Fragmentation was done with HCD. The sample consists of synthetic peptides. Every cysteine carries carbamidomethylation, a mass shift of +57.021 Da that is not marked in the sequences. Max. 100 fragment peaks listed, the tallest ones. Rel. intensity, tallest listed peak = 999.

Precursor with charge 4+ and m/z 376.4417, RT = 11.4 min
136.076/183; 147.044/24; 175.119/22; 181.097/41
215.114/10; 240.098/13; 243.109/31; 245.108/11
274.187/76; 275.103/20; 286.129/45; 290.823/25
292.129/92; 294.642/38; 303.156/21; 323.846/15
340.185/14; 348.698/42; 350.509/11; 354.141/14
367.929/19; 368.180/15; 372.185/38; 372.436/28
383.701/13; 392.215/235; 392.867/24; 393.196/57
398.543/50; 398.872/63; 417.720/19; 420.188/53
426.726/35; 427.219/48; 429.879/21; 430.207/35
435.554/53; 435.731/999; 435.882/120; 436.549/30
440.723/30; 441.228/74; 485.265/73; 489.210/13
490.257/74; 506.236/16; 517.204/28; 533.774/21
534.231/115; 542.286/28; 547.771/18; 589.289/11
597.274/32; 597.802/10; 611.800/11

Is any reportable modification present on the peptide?
No modification to report.

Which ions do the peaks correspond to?
175.119  y(1)
274.187  y(2)
348.698  y(5)++
392.215  y(6)++
435.731  y(7)++
290.823  y(7)+++
485.265  y(8)++
323.846  y(8)+++
542.286  y(9)++
292.129  b(2)
420.188  b(3)
534.231  b(4)
340.185  y(5)-NH3++
383.701  y(6)-NH3++
426.726  y(7)-H2O++
427.219  y(7)-NH3++
533.774  y(9)-NH3++
597.802  y(10)-NH3++
275.103  b(2)-NH3
517.204  b(4)-NH3
506.236  a(4)
372.185  parent-NH3++++
215.114  internal QN-CO
243.109  internal QN
136.076  immonium Y
372.436  parent-NH3++++ 13C

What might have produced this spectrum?
YQQNVSSHREVR
Reliability: confident, 99%

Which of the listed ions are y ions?
y1, y2, y5, y6, y7, y8 and y9.

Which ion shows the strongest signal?
m/z 435.731, ion y(7)++, the last 7 residues (SSHREVR), charge 2+.

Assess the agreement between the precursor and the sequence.
Calc. m/z 376.4419, error -0.6 ppm.

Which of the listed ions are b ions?
b2, b3 and b4.